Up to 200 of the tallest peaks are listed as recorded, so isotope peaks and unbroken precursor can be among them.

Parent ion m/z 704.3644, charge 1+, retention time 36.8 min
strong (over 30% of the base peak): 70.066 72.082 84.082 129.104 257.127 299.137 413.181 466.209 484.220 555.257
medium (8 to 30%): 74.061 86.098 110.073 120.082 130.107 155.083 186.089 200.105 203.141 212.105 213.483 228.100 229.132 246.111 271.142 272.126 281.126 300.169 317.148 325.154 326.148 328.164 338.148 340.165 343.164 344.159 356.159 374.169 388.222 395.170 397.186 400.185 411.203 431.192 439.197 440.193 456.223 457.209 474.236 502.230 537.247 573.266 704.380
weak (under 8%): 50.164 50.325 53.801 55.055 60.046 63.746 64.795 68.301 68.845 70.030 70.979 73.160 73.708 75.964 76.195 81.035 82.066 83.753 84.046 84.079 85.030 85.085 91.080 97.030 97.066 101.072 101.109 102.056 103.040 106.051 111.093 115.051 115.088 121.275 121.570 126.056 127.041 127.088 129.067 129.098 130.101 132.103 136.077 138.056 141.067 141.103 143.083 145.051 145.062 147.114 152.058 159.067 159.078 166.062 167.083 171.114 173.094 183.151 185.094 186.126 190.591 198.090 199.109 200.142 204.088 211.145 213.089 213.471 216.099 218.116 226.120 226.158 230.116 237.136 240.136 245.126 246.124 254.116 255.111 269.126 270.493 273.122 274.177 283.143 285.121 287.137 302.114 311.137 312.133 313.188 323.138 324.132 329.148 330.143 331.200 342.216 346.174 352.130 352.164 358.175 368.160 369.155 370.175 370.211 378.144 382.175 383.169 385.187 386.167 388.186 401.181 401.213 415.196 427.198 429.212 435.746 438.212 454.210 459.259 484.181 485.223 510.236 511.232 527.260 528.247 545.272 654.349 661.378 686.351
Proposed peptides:
* SGTAGGAAL - very strong, 99%
Modified residues: none | Calculated monoisotopic mass: 703.3501 Da | Matched intensity: 34% | Backbone bonds with an ion: 7 of 8 | Organism: Homo sapiens | Stretches of unproven order: S1-G2
Peak labels: 60.046 is a1 | 74.061 is immonium T | 86.098 is immonium L/I | 132.103 is y1 | 145.062 is b2 | 186.089 is internal AGG | 200.105 is internal GAA | 203.141 is y2 | 212.105 is internal GTA-18 | 218.116 is a3 | 230.116 is internal GTA | 246.111 is b3 | 257.127 is internal AGGA | 274.177 is y3 | 287.137 is internal GTAG | 299.137 is b4-18 | 313.188 is y4-18 | 317.148 is b4 | 331.200 is y4 | 346.174 is a5 | 356.159 is b5-18 | 374.169 is b5 | 388.222 is y5 | 413.181 is b6-18 | 431.192 is b6 | 459.259 is y6 | 474.236 is a7 | 484.220 is b7-18 | 485.223 is b7-18 iso1 | 502.230 is b7 | 545.272 is a8 | 555.257 is b8-18 | 573.266 is b8 | 686.351 is precursor-18

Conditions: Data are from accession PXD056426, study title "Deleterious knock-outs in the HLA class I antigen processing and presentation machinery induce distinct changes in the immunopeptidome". Sample species: Homo sapiens. Conditions of this sample: strain: HAP1; material: cultured cells; extract: HLA class I immunopeptides (W6/32 immunoprecipitation). Digestion enzyme: none used. The instrument in this experiment was Q Exactive HF; ions were fragmented by HCD.